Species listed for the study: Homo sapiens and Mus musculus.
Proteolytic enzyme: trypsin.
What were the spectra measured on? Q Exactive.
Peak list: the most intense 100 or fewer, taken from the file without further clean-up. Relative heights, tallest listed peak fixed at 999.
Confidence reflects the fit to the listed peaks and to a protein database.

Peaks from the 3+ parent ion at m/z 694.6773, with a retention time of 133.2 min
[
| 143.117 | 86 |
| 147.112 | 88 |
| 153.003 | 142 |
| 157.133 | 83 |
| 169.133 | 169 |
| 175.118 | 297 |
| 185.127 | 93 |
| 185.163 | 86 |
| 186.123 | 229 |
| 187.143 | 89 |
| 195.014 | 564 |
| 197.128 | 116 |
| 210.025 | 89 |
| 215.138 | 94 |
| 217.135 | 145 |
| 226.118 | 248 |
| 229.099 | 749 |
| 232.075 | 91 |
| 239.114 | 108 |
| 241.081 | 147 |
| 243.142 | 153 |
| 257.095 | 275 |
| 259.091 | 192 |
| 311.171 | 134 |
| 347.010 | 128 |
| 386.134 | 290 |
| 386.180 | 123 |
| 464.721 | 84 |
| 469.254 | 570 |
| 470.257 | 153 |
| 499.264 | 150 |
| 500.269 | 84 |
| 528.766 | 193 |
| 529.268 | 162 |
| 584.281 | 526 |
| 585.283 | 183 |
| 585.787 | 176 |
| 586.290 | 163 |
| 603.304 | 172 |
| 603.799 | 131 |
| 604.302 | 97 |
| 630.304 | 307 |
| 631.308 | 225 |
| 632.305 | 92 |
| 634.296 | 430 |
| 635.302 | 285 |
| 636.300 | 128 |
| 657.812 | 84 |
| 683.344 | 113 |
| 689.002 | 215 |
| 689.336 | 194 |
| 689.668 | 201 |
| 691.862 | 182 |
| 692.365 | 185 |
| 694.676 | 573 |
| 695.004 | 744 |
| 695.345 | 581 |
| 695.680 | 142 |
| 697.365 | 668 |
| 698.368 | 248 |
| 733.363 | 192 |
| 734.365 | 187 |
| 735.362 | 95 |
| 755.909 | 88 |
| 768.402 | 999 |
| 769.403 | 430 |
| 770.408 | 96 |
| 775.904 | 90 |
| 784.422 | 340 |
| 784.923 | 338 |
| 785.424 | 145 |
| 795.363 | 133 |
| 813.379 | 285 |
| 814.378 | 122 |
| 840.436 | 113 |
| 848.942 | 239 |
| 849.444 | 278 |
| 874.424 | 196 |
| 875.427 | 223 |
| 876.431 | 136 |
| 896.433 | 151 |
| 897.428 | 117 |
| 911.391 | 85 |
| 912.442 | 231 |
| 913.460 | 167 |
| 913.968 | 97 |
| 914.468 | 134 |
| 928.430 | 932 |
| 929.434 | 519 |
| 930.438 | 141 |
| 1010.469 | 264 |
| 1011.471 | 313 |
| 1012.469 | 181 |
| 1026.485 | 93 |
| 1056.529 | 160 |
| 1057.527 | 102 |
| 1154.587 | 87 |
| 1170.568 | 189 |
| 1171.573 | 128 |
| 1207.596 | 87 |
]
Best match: C[+39.9949]LEEGKLVNKC[+57.0215]ALDFFR
Match probability: 0.75
Runners-up: another sequence or form (0.25)
Neutral mass: 2081.010 Da
Fragment annotation:
- y6, 768.402
- y7, 928.430
- a2, 229.099
- precursor^3 iso1, 695.004
- y5, 697.365
- precursor^3 iso2, 695.345
- precursor^3, 694.676
- y3, 469.254
- y4, 584.281
- y7 iso1, 929.434
- y6 iso1, 769.403
- y13^2, 784.422
- y13^2 iso1, 784.923
- y1, 175.118
- b3, 386.134
- b7, 813.379
- y14^2 iso1, 849.444
- b2, 257.095
- y5 iso1, 698.368
- y14^2, 848.942
- b8, 912.442
- GK internal, 186.123
- precursor-NH3^3, 689.002
- precursor-NH3^3 iso2, 689.668
- precursor-NH3^3 iso1, 689.336
- y8^2, 528.766
- EE internal, 259.091
- y9, 1170.568
- y11^2 iso1, 692.365
- y4 iso1, 585.283
- y11^2, 691.862
- y15^2, 913.460
- y8^2 iso1, 529.268
- y8, 1056.529
- y3 iso1, 470.257
- NK internal, 243.142
- EE-H2O internal, 241.081
- y13^2 iso2, 785.424
- precursor^3 iso3, 695.680
- y7 iso2, 930.438
- y15^2 iso2, 914.468
- b7-H2O, 795.363
- y9 iso1, 1171.573
- b7 iso1, 814.378
- y14-NH3^2, 840.436
- y11-NH3^2, 683.344
- y8 iso1, 1057.527
- y15^2 iso1, 913.968
- y6 iso2, 770.408
- AL internal, 185.127
- b9, 1026.485
- C[+57.0215]A internal, 232.075
- y13-NH3^2, 775.904
- y12^2, 755.909
- b10, 1154.587
- b11^2, 657.812
- y7^2, 464.721
- AL-CO internal, 157.133